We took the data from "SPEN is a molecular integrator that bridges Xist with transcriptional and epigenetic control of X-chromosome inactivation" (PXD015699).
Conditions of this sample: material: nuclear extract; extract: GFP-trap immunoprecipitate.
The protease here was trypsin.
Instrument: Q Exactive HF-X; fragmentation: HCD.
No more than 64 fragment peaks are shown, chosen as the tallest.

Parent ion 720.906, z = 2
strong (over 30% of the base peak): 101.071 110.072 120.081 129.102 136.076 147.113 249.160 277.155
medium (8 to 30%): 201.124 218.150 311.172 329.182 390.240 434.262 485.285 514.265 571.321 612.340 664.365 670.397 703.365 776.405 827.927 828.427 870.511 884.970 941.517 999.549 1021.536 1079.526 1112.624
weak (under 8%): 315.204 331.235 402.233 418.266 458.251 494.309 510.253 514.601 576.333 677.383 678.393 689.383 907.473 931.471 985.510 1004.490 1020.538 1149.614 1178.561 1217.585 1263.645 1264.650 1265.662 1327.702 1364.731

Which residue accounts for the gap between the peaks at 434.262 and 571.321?
With a residue mass of 137.059, histidine (H) matches the gap of 137.059.

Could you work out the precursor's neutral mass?
1439.797 Da, i.e. (m/z − 1.00728) × 2.

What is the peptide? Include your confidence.
ISQLESLVHSLSK
Estimated confidence: confident, 99%
Could also be: none found

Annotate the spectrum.
101.071 is imm Q; 110.072 is imm H; 129.102 is y1-H2O+; 147.113 is y1+; 201.124 is b2+; 311.172 is b3-H2O+; 329.182 is b3+; 434.262 is y4+; 571.321 is y5+; 612.340 is y11-NH3++; 664.365 is y12++; 870.511 is y8+; 999.549 is y9+; 1112.624 is y10+
Another precursor seems to contribute: IYIIGSFVDKNTQTGTSLAK (3+, m/z 719.39): 218.150 is y2+; 277.155 is b2+; 331.235 is y3+; 390.240 is b3+; 418.266 is y4+; 576.333 is y6+; 677.383 is y7+; 1020.538 is y10+